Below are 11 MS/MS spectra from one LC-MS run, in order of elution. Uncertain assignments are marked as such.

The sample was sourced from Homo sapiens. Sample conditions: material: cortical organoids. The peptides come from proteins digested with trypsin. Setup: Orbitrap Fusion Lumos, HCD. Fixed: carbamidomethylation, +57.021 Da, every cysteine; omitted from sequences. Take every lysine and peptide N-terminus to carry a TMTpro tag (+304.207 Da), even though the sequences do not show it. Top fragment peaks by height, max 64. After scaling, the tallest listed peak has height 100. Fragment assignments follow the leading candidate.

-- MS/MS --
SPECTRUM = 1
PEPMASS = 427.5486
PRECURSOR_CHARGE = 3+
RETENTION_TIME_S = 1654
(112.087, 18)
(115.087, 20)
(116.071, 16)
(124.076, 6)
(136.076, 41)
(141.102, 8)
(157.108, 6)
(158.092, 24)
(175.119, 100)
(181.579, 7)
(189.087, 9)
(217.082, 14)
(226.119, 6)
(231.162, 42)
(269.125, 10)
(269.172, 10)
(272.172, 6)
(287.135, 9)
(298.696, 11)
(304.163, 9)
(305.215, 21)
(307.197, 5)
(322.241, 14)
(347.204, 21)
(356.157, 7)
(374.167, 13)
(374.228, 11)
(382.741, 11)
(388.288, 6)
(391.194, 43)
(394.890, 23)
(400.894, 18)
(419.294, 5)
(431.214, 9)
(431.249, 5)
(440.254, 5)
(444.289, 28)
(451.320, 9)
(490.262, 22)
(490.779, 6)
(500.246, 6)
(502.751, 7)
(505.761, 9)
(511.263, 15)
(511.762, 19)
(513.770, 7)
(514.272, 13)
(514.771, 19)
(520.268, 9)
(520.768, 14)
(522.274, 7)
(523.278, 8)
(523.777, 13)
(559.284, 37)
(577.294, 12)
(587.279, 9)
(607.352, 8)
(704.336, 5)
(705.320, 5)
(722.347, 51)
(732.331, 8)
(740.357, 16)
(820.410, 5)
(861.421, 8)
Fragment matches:
ion	m/z
immonium R-NH3	112.087
immonium Y	136.076
y1-H2O	157.108
y1-NH3	158.092
y1	175.119
int(SE-CO)	189.087
int(SE)	217.082
b1^2	231.162
y2-NH3	287.135
y2	304.163
cleaved tag	305.215
b3-H3PO4^2	347.204
y3-NH3	374.167
y3	391.194
p-H3PO4^3	394.890
b5-H3PO4^2	440.254
y4	490.262
y5-H3PO4	559.284
b2-NH3	607.352
y6-H3PO4	722.347
Peptide call: RYS[Phospho]VSER
Assignment confidence: 99%

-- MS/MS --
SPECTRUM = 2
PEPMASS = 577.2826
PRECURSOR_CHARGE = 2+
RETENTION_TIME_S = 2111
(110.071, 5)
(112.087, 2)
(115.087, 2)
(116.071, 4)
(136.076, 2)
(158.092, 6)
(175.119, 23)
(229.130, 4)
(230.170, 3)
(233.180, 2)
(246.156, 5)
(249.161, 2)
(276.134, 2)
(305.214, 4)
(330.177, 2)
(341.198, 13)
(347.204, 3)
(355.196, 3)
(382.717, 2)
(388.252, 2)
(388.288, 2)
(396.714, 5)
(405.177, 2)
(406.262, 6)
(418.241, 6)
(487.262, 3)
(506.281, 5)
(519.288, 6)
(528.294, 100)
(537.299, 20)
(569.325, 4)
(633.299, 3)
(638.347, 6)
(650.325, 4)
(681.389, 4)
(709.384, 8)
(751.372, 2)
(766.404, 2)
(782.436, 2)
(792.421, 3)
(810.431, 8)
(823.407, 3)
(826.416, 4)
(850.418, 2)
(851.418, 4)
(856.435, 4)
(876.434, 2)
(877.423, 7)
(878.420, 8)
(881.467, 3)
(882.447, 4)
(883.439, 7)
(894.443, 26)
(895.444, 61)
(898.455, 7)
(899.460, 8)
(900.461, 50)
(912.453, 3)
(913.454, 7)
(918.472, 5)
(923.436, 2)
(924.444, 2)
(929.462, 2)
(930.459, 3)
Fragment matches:
ion	m/z
immonium R-NH3	112.087
immonium Y	136.076
y1-NH3	158.092
y1	175.119
y2-NH3	229.130
y2	246.156
cleaved tag	305.214
y3-NH3	330.177
y3	347.204
b1	406.262
y4	418.241
y5-H3PO4	487.262
p-H3PO4^2	528.294
b2	569.325
b3-H3PO4	638.347
y6-H3PO4	650.325
b4-H3PO4	709.384
b5-H3PO4	810.431
b6-H3PO4	881.467
Peptide call: TYS[Phospho]ATAR
Assignment confidence: 99%

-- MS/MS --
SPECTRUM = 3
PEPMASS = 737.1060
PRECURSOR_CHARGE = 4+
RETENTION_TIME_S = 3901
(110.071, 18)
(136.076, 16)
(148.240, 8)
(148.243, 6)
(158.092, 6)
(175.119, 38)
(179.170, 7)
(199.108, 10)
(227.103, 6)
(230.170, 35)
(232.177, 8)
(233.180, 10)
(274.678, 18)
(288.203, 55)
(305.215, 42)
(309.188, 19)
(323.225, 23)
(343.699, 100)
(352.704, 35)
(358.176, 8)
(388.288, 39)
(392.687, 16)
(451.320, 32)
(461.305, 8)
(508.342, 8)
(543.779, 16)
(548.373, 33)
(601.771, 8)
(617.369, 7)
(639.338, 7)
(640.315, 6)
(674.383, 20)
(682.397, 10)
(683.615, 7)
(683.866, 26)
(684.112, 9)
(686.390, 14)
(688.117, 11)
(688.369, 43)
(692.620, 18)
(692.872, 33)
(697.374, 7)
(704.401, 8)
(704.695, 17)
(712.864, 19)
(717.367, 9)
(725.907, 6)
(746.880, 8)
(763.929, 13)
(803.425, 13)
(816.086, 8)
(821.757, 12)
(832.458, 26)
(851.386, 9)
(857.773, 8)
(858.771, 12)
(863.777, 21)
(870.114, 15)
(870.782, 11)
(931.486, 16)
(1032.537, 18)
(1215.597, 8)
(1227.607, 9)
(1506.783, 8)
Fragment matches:
ion	m/z
immonium H	110.071
immonium Y	136.076
y1-NH3	158.092
y1	175.119
b2^2	274.678
y2	288.203
cleaved tag	305.215
b3-H3PO4^2	309.188
b3^2	358.176
b4-H3PO4^2	392.687
b3-H3PO4	617.369
y6	674.383
y9^2	682.397
y10^2	763.929
y7	803.425
y11^2	832.458
y8	931.486
y15^2	1032.537
Peptide call: SRS[Phospho]S[Phospho]PSTDHYKQEASVELR
Assignment confidence: 45%
Also possible: SRS[Phospho]SPS[Phospho]TDHYKQEASVELR (25%); SRS[Phospho]SPST[Phospho]DHYKQEASVELR (15%); none of these (15%)
Localization is not certain.

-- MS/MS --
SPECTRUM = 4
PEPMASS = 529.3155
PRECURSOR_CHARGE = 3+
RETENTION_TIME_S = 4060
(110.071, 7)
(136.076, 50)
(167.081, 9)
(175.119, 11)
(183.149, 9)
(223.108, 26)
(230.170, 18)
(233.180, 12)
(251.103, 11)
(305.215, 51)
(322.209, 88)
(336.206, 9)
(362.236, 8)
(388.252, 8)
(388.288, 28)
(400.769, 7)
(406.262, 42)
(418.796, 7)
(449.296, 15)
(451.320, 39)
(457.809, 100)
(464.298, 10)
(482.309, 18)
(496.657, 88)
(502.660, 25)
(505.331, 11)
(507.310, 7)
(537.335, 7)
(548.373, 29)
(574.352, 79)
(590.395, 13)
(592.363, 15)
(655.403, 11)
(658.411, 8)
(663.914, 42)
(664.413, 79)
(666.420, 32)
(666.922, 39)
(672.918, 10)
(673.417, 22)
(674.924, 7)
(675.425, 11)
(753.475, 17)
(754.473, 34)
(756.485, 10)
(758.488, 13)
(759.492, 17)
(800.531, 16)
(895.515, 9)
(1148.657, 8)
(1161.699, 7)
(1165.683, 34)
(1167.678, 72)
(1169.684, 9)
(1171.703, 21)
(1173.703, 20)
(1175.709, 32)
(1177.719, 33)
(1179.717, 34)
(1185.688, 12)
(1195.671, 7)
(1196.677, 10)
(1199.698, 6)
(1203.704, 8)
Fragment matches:
ion	m/z
cleaved tag	305.215
y4-NH3^2	400.769
b1	406.262
y5-NH3^2	449.296
y1	451.320
y5^2	457.809
int(PPIR)	464.298
p-H3PO4^3	496.657
b2	505.331
b3-H3PO4	574.352
y2-NH3	590.395
y4-NH3	800.531
Peptide call: TVS[Phospho]PPIRK
Assignment confidence: 99%

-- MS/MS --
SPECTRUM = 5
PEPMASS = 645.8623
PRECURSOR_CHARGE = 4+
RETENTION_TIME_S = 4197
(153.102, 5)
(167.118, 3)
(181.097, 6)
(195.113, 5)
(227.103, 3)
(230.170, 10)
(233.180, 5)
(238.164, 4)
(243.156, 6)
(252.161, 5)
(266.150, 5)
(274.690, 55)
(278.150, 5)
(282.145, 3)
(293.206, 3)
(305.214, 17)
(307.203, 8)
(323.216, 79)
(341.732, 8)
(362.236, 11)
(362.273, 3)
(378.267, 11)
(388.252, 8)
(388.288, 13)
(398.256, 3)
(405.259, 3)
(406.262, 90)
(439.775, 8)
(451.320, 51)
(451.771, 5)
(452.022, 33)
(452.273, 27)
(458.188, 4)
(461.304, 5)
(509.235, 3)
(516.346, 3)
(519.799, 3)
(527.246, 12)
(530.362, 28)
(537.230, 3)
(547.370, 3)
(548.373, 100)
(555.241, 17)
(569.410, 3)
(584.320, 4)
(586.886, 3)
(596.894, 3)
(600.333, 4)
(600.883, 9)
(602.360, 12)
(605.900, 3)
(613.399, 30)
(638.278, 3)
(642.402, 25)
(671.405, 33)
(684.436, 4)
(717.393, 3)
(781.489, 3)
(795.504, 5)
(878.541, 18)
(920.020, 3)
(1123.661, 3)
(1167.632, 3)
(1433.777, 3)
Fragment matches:
ion	m/z
int(PP-CO)	167.118
int(PP)	195.113
int(EP)	227.103
int(PPA)	266.150
y2^2	274.690
int(PPS)	282.145
cleaved tag	305.214
y3^2	323.216
a1	378.267
b1	406.262
y1	451.320
int(PSSGE)	458.188
y2-H2O	530.362
y2	548.373
int(PPSSGE)	555.241
y9^2	600.333
b6^2	600.883
b7-H3PO4^2	642.402
b4	671.405
int(PPAPK)	795.504
Peptide call: TPPAPKT[Phospho]PPSSGEPPK
Assignment confidence: 90%

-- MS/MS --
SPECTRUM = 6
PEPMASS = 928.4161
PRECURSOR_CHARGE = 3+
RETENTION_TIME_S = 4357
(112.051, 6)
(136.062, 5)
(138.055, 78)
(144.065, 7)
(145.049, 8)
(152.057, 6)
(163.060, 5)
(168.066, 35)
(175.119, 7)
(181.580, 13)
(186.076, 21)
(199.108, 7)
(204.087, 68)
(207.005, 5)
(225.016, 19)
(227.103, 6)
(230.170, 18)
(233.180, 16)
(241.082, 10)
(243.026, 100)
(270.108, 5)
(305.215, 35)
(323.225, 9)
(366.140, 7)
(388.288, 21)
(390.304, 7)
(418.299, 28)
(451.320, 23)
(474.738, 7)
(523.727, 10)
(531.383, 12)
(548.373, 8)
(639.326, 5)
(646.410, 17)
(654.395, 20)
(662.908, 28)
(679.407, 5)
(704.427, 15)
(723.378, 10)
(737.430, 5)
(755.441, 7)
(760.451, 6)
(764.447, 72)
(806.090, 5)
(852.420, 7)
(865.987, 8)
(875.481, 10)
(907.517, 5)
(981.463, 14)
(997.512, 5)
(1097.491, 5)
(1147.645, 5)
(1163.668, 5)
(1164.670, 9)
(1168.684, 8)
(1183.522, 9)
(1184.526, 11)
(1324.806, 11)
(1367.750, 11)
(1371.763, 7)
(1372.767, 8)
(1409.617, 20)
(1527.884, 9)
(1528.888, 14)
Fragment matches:
ion	m/z
y1	175.119
cleaved tag	305.215
b6-H3PO4^2	474.738
b6^2	523.727
y7	723.378
y8	852.420
y9	981.463
y11	1183.522
y11 iso1	1184.526
y13	1409.617
Peptide call: SRSES[Phospho]DLSQPESDEEGYALSGR
Assignment confidence: 45%
Also possible: S[Phospho]RSESDLSQPESDEEGYALSGR (20%); SRS[Phospho]ESDLSQPESDEEGYALSGR (20%)
Localization is not certain.

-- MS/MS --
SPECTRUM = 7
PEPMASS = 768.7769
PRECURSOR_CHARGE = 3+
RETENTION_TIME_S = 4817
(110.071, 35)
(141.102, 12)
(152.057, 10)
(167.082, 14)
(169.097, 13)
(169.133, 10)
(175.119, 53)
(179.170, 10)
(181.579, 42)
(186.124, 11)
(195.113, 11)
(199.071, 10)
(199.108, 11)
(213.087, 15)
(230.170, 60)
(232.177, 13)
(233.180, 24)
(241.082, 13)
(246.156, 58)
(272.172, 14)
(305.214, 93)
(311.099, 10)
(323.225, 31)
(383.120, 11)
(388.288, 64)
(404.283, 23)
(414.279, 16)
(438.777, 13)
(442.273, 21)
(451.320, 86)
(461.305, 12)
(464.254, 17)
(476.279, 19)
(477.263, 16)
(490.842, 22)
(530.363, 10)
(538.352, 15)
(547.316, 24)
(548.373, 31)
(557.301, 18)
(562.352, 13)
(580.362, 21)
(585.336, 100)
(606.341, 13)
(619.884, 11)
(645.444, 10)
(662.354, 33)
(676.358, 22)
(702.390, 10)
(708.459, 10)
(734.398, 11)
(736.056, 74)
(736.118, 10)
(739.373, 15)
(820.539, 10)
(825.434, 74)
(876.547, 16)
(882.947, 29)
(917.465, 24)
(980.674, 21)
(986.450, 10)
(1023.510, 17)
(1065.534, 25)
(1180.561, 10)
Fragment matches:
ion	m/z
cleaved tag	305.214
b1	404.283
y1	451.320
y3^2	490.842
b3	606.341
y6^2	645.444
b4	734.398
p-H3PO4^3	736.118
b6-H3PO4	917.465
y3	980.674
Peptide call: VSDQNS[Phospho]PVLPKK
Assignment confidence: 90%

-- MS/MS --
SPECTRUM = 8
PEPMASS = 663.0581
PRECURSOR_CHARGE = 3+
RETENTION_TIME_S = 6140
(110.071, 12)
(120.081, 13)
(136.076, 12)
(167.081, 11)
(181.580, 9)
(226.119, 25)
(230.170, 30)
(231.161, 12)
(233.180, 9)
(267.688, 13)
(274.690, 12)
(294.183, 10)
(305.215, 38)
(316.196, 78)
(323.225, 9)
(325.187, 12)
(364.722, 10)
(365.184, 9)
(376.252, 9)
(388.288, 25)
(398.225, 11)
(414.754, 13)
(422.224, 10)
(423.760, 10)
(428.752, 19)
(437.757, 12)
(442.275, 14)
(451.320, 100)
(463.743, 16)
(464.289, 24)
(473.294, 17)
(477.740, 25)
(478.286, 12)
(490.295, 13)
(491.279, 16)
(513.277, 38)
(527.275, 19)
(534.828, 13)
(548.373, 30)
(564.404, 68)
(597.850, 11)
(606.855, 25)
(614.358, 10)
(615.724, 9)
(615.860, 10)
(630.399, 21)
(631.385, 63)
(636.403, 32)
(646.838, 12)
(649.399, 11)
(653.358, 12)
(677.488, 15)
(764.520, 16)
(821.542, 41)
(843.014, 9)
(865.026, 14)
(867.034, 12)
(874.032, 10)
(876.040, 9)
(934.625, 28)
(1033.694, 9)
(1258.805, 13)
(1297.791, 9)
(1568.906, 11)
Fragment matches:
ion	m/z
int(PQ)	226.119
b1^2	231.161
cleaved tag	305.215
b3-H3PO4^2	316.196
int(PQV)	325.187
b4-H3PO4^2	364.722
b3^2	365.184
b5-H3PO4^2	428.752
y1	451.320
b5^2	477.740
b6-H3PO4^2	478.286
b6^2	527.275
b7-H3PO4^2	534.828
y2	564.404
b9-H3PO4^2	606.855
p-H3PO4^3	630.399
b3-H3PO4	631.385
b9-H2O^2	646.838
y3	677.488
y4	764.520
y5	821.542
y6	934.625
y7	1033.694
y9	1258.805
Peptide call: RTS[Phospho]PQVLGSILK
Assignment confidence: 95%

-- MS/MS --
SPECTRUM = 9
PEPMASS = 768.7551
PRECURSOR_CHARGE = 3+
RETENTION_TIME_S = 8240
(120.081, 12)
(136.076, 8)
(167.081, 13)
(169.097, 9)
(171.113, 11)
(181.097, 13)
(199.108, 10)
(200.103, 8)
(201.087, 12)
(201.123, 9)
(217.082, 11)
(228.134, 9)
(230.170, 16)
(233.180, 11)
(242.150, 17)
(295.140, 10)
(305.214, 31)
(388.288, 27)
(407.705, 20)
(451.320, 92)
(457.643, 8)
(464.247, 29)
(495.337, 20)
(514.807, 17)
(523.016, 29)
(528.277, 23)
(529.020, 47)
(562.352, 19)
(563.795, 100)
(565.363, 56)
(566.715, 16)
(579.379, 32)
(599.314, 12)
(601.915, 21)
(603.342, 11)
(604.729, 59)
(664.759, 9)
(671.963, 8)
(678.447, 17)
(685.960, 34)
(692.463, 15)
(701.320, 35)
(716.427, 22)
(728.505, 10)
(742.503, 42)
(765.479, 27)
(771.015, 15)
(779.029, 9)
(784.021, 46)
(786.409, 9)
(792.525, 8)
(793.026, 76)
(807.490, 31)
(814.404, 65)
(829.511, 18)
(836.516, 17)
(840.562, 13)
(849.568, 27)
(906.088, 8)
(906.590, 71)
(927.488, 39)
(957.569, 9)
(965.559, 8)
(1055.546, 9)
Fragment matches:
ion	m/z
cleaved tag	305.214
y1	451.320
y2	565.363
b3-H3PO4	603.342
y3	678.447
b3	701.320
b4-H3PO4	716.427
y4	765.479
a4	786.409
b4	814.404
b5-H3PO4	829.511
y5	836.516
b5	927.488
b6-H3PO4	957.569
y6	965.559
b6	1055.546
Peptide call: ST[Phospho]QLLQAAAAEASLNK
Assignment confidence: 70%
Also possible: S[Phospho]TQLLQAAAAEASLNK (30%)
Localization is not certain.

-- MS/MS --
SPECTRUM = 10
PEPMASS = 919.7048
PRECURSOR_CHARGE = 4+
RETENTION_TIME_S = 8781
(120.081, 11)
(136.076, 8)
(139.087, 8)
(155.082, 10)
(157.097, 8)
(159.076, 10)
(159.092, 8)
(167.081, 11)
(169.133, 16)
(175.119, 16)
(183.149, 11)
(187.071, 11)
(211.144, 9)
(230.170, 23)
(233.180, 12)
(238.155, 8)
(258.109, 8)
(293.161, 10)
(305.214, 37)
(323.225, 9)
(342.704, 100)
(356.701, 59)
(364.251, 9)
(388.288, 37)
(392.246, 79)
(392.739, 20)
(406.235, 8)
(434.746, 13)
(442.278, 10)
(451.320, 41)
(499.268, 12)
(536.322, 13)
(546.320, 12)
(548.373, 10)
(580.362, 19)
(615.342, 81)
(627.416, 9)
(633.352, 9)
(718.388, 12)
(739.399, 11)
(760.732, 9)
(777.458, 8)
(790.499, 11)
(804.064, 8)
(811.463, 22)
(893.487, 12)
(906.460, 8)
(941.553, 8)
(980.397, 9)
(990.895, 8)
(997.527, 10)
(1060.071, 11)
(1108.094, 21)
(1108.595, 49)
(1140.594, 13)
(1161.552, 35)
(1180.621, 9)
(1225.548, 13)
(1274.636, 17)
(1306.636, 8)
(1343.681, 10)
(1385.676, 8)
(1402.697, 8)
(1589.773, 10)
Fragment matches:
ion	m/z
immonium F	120.081
immonium W	159.092
y1	175.119
cleaved tag	305.214
a1	364.251
b1	392.246
y4-CH4SO	442.278
b3	546.320
b4-H3PO4	615.342
int(PPK)	627.416
y6-CH4SO	718.388
b6-H3PO4	811.463
int(PPKWQ)	941.553
b8-H3PO4	997.527
y10-CH4SO	1161.552
y10	1225.548
y11-CH4SO	1274.636
y12-CH4SO	1402.697
Peptide call: SPGS[Phospho]PVGEGTGSPPKWQIGEQEFEALM[Oxidation]R
Assignment confidence: 90%

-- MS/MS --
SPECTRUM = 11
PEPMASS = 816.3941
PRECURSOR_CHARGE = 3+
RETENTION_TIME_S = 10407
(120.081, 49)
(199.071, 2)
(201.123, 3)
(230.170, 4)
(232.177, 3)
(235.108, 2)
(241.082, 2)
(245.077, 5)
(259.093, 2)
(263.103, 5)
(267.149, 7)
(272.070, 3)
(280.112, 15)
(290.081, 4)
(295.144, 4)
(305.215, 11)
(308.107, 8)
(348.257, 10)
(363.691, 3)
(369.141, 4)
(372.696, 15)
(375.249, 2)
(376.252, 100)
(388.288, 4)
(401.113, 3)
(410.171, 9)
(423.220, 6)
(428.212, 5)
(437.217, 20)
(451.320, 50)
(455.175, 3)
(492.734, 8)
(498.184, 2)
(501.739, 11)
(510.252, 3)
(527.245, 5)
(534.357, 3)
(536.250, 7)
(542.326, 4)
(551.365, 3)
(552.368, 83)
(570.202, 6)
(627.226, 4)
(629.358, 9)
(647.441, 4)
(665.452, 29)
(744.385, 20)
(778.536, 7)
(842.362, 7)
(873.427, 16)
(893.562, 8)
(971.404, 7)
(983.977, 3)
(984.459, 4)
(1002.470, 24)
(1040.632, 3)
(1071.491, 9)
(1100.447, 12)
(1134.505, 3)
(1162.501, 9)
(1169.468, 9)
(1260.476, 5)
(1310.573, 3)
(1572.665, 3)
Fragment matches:
ion	m/z
immonium F	120.081
int(FD-CO)	235.108
int(EE-H2O)	241.082
int(DE)	245.077
int(EE)	259.093
int(FD)	263.103
int(FF-CO)	267.149
int(EC-H2O)	272.070
int(CF-CO)	280.112
int(EC)	290.081
int(FF)	295.144
cleaved tag	305.215
int(CF)	308.107
a1	348.257
b1	376.252
int(FFD)	410.171
y1	451.320
int(CFF)	455.175
y2-H2O	534.357
b3-H3PO4	542.326
y2	552.368
int(CFFD)	570.202
b4-H3PO4	629.358
y3-H2O	647.441
y3	665.452
b5-H3PO4	744.385
y4	778.536
b5	842.362
b6-H3PO4	873.427
y5	893.562
b6	971.404
b7-H3PO4	1002.470
y6	1040.632
b7	1100.447
b8-H3PO4	1162.501
b8	1260.476
Peptide call: APS[Phospho]SDEECFFDLLTK
Assignment confidence: 70%
Also possible: APSS[Phospho]DEECFFDLLTK (25%)
Localization is not certain.